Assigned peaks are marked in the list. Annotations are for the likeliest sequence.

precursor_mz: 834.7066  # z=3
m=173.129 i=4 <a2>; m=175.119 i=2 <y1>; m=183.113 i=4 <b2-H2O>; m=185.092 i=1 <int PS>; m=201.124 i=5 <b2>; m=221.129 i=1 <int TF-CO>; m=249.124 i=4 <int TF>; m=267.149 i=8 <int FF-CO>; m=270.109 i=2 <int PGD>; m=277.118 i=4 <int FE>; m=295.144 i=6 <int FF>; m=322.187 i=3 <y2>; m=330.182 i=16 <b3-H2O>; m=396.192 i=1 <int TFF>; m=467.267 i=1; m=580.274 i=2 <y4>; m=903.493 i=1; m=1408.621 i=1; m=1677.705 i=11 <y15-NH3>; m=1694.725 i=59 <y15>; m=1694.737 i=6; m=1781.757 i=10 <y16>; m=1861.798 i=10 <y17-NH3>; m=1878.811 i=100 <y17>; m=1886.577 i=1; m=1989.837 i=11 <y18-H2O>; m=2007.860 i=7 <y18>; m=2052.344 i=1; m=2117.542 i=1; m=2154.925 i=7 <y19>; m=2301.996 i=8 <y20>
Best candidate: VTFFEPSPGDENGTSNKDEEFR
Confidence: high, 90%
Precursor mass error: -0.1 ppm | Share of listed intensity explained: 96% | Protein's organism: Mus musculus | Residues the ladder does not order: V1-T2, P8-D18

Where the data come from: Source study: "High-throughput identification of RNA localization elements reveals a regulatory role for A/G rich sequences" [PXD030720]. Species: Mus musculus. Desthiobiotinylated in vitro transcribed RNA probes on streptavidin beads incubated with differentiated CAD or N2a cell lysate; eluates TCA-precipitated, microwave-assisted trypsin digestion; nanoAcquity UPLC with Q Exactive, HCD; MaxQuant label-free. Conditions of this sample: material: RNA pull-down eluate from differentiated neuronal cell lysate; extract: desthiobiotinylated RNA affinity purification. The digestion used trypsin. Tandem mass spectra were obtained on Q Exactive HF. Charge deconvolution was applied to those fragments whose charge was readable.